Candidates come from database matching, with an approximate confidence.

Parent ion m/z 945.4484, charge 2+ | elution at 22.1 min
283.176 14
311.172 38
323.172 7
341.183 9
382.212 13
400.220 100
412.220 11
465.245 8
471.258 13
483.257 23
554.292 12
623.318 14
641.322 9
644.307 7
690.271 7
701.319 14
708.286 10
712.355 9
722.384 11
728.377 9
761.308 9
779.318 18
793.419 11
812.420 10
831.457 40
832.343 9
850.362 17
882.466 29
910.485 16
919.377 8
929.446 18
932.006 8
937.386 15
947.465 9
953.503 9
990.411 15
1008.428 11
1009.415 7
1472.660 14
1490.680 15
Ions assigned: [(400.220, "y5+"), (471.258, "y6+ +A"), (882.466, "y11+"), (953.503, "y12+ +A"), (708.286, "b7+"), (779.318, "b8+ +A"), (850.362, "b9+ +A"), (937.386, "b10+ +S"), (1008.428, "b11+ +A"), (1490.680, "b17+"), (690.271, "b7-H2O+"), (761.308, "b8-H2O+"), (832.343, "b9-H2O+"), (919.377, "b10-H2O+"), (990.411, "b11-H2O+"), (1472.660, "b17-H2O+"), (311.172, "internal-APAA"), (341.183, "internal-PAAT"), (412.220, "internal-PAATA"), (483.257, "internal-PAATAA")]
Candidate: GFSTDEAAASAPAATAAPAAAA - 90%
PTMs: none
Formula: C80H124N22O31
Monoisotopic mass: 1888.8803 Da
Error: +1.0 ppm
Protein's organism: Myxococcus xanthus
Specificity: one end was not made by the enzyme
Residues whose order the peaks leave open: G1-A7, P12-A16, P18-A22

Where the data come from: Species sampled: Myxococcus xanthus DK 1622. Experimental condition: strain: DK1622 background; material: cells. The digest was prepared with trypsin. The peptide ions were fragmented by HCD; the mass spectrometer was Orbitrap Exploris 480.